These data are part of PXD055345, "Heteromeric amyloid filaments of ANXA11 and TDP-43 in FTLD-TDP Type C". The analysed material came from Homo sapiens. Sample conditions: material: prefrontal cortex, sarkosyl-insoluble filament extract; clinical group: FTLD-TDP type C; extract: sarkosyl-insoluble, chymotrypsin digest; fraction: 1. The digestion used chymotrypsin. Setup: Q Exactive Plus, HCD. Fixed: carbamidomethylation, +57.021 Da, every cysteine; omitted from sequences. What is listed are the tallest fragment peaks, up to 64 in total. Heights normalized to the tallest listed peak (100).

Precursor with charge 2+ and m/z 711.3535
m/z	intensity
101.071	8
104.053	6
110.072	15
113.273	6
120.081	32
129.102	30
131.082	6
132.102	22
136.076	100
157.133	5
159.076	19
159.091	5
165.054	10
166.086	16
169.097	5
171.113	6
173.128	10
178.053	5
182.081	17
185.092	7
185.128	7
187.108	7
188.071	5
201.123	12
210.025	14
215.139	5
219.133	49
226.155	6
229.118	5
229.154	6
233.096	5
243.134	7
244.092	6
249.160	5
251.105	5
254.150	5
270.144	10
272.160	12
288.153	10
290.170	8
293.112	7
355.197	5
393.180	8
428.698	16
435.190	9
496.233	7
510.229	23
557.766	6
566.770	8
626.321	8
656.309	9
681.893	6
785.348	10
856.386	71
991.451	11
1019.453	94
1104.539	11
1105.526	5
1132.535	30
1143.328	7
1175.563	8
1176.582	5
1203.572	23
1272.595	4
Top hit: RQQQDEAYLASL (confident, 99%)
Modified residues: none; Calculated monoisotopic mass: 1420.6947 Da; Mass error: -1.6 ppm; Intensity explained: 64%; Bonds covered: 7 of 11; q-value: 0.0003; Species: Homo sapiens
Assignments: 136.08 is immonium Y | 1019.45 is b(8) | 856.39 is b(7) | 219.13 is y(2) | 1132.54 is b(9) | 510.23 is b(8)^2 | 1203.57 is b(10) | 132.10 is y(1) | 159.08 is internal AS | 428.70 is b(7)^2 | 201.12 is y(2)-H2O | 272.16 is y(3)-H2O | 991.45 is a(8) | 1104.54 is a(9) | 785.35 is b(6) | 656.31 is b(5) | 290.17 is y(3) | 101.07 is immonium Q | 566.77 is b(9)^2 | 393.18 is b(6)^2 | 185.13 is internal LA | 244.09 is internal QD | 131.08 is internal AS-CO | 557.77 is b(9)-H2O^2 | 157.13 is internal LA-CO | 1272.60 is b(11)-H2O